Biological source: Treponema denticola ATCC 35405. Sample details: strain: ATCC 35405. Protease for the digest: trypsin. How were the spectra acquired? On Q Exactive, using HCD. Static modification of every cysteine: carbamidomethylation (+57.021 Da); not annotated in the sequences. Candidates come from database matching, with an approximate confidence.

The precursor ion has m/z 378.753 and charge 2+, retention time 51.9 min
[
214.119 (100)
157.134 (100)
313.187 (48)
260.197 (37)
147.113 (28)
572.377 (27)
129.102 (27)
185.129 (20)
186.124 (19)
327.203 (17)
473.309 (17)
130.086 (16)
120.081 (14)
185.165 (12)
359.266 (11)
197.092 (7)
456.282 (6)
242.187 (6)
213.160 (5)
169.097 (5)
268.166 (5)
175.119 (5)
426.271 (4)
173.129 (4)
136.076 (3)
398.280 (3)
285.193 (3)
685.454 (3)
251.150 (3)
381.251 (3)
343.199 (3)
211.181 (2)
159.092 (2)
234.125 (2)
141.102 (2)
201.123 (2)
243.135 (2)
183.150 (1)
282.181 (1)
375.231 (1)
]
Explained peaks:
ion	m/z
y1-H2O	129.102
y1-NH3	130.086
y1	147.113
a2	157.134
b2	185.129
int LV-CO	185.165
int VN-CO	186.124
int LV	213.160
int VN	214.119
y2-H2O	242.187
y2	260.197
int VNV	313.187
int LVN	327.203
y3	359.266
int LVNV	426.271
y4-NH3	456.282
y4	473.309
y5	572.377
ID: ALVNVLK
Certainty: very high, 99%
Mods: none
Calculated mass: 755.4905 Da
Intensity explained: 87%
Bonds covered: 5 of 6
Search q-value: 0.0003
Protein: Adenylosuccinate lyase, putative (TDE_1499, Q73MK9)
Taxon: Treponema denticola
Precursor neutral mass: 755.491 Da
Order not shown by the fragments: A1-L2